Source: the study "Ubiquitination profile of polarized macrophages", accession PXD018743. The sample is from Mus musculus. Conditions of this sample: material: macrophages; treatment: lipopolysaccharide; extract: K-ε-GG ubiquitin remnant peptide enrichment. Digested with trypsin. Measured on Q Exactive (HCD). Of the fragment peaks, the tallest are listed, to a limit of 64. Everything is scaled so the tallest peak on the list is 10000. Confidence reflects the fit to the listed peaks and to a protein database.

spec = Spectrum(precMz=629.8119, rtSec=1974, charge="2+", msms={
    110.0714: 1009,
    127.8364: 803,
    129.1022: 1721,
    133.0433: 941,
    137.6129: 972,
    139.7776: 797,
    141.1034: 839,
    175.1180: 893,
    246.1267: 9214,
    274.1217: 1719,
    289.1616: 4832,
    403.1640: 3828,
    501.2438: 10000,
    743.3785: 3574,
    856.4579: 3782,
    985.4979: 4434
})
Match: C(cam)LELK(gg)PDNR, 99%
Mods: carbamidomethylation on C1 and a diglycine remnant of ubiquitin on K5
Chemical formula: C51H87N17O18S
Calculated monoisotopic mass: 1257.6136 Da
Precursor mass error: -3.4 ppm
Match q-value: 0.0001
From protein: Peroxisomal targeting signal 1 receptor (Pex5, O09012)
Residues: 397-405
Taxon: Mus musculus
Marked peaks:
* 133.0433 = a(1)
* 175.1180 = y(1)
* 246.1267 = a(2)
* 274.1217 = b(2)
* 289.1616 = y(2)
* 403.1640 = b(3)
* 501.2438 = y(4)
* 743.3785 = y(5)
* 856.4579 = y(6)
* 985.4979 = y(7)